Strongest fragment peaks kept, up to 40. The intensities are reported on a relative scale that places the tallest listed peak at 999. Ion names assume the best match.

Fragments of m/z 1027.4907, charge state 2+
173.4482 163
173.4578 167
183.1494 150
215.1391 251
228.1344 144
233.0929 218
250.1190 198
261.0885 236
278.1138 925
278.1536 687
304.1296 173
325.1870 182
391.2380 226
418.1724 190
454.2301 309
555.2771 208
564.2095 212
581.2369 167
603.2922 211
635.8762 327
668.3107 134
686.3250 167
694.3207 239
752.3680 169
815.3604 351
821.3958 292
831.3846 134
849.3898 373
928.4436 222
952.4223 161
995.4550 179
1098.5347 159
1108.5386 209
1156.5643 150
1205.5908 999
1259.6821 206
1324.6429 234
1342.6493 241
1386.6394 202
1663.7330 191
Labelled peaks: y2 (278.1536), y3 (391.2380), y6 (752.3680), y8 (995.4550), y9 (1108.5386), y10 (1205.5908), y11 (1342.6493), b2 (278.1138), b7 (849.3898), b14 (1663.7330), y11-H2O (1324.6429), b2-NH3 (261.0885), b5-H2O (581.2369), b6-H2O (694.3207), b7-H2O (831.3846), b12-NH3 (1386.6394), a2 (250.1190), a7 (821.3958), internal-TI (215.1391), internal-IN (228.1344), internal-PIN (325.1870), internal-PINE (454.2301), internal-PINET (555.2771)
Call: YNYGTIHPINETMELMK
Confidence in the match: 0.99
Mass error: +1.0 ppm
Backbone bonds with an ion: 8 of 16
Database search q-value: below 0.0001
Source protein: Phenylalanine--tRNA ligase alpha subunit (pheS, Q8RHB4)
Position in protein: 102-118
Protein's organism: Fusobacterium nucleatum

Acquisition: Sample from Fusobacterium nucleatum subsp. nucleatum ATCC 23726. Recorded for this sample: strain: ATCC 23726; material: cells; genome: NZ_CP028109.1. Cleavage enzyme: trypsin. For these measurements the instrument was Orbitrap Fusion and fragmentation was done by HCD.